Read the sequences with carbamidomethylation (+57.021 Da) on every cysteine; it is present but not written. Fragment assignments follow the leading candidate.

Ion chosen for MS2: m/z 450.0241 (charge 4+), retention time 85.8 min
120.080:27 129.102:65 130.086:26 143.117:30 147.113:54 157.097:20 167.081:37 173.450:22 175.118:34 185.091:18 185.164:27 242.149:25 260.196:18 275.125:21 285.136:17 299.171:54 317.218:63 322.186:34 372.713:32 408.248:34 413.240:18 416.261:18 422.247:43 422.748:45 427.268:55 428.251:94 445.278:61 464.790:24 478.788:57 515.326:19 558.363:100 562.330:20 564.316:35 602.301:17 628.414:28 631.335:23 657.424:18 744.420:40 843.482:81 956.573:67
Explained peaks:
y1 +K: 147.113
y2 +L: 260.196
y3 +G: 317.218
y4 +Q: 445.278
y5 +L: 558.363
y6 +V: 657.424
b5: 631.335
b6 +L: 744.420
b6++: 372.713
b7 +V: 843.482
b7++: 422.247
b8 +I: 956.573
b8++: 478.788
y1-H2O: 129.102
y1-NH3: 130.086
y4-H2O: 427.268
y4-NH3: 428.251
b7-H2O++: 413.240
internal PS-CO: 157.097
internal PS-H2O: 167.081
internal PS: 185.091
internal LQ: 242.149
internal HH: 275.125
internal LQG: 299.171
b7++ isotope: 422.748
Likeliest peptide: LKDHHLVIPSVLQGLK, 99%
Modifications: none
Molecular formula: C83H141N23O21
Monoisotopic mass: 1796.0672 Da
Mass error: +0.0 ppm
Backbone bonds with an ion: 10 of 15

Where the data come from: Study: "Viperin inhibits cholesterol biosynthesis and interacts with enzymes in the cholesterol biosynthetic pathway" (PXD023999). This sample is of Homo sapiens origin. HEK293T lysates immunoprecipitated with anti-FLAG M2 magnetic beads; on-bead reduction, chloroacetamide alkylation and trypsin digestion; C18 desalting; nano-LC on a 50 cm PepMap C18 column over 180 min; Orbitrap Fusion, data-dependent CID, Top speed. Experimental condition: strain: HEK293T; material: cells; genotype: 3x-FLAG-viperin overexpression; treatment: anti-FLAG pull-down; extract: anti-FLAG immunoprecipitation. Protein cleavage by trypsin. Which instrument and fragmentation? Orbitrap Fusion and HCD.